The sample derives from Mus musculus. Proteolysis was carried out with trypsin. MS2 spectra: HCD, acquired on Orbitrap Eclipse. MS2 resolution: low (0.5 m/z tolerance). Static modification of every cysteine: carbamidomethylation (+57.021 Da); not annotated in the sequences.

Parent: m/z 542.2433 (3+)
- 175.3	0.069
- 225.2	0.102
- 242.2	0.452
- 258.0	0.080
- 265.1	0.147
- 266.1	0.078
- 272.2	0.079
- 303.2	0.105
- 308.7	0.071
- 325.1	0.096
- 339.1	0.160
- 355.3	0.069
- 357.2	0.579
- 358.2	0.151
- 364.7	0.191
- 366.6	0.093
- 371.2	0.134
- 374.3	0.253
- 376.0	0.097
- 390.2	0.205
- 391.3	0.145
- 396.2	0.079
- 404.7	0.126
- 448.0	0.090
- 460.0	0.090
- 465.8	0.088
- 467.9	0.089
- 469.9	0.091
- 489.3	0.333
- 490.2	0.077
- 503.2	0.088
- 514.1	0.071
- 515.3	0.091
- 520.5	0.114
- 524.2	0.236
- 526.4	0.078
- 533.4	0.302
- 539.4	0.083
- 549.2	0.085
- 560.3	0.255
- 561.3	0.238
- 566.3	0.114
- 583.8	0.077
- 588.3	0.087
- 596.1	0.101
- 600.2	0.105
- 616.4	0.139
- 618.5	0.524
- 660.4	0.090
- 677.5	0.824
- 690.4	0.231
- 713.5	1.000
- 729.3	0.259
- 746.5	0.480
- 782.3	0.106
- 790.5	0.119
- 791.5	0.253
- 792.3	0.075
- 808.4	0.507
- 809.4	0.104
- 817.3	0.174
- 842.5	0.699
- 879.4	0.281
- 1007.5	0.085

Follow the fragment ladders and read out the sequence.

Taking the precursor at m/z 542.2433 with its charge of 3+, we get a neutral mass of 1623.708 Da.

y series, read from the C-terminus, starting from water plus a proton (19.018):
y1 175.3: +156.3 = R
y2 303.2: +127.9 = K/Q
y3 374.3: +71.1 = A
y4 489.3: +115.0 = D
y5 618.5: +129.2 = E
y6 746.5: +128.0 = K/Q
y7 817.3: +70.8 = A
From: last y ion; to: whole peptide (MH+); difference: 807.4 = an unresolved gap

Stepping through the b ions from the N-terminus, beginning from a proton (1.007):
b 549.2: +548.2 = an unresolved gap
b 677.5: +128.3 = K/Q
b 808.4: +130.9 = M
b 879.4: +71.0 = A
b 1007.5: +128.1 = K/Q

These steps get as far as <548.2>(K/Q)MA(K/Q)EDA(K/Q)R, leaving the gaps open.

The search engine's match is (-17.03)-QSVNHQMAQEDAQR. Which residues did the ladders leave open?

(-17.03)-QSVNH weighs 548.234, for the gap of 548.2.
The whole peptide comes to 1623.706 Da, against 1623.708 measured.

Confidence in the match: confident
Matched peaks: 175.3 [y1], 303.2 [y2], 339.1 [b6 2+], 374.3 [y3], 404.7 [b7 2+], 489.3 [y4], 490.2 [y4 isotope], 549.2 [b5], 600.2 [y5-H2O], 618.5 [y5], 660.4 [b6-NH3], 677.5 [b6], 729.3 [y6-NH3], 746.5 [y6], 808.4 [b7], 809.4 [b7 isotope], 817.3 [y7], 879.4 [b8], 1007.5 [b9]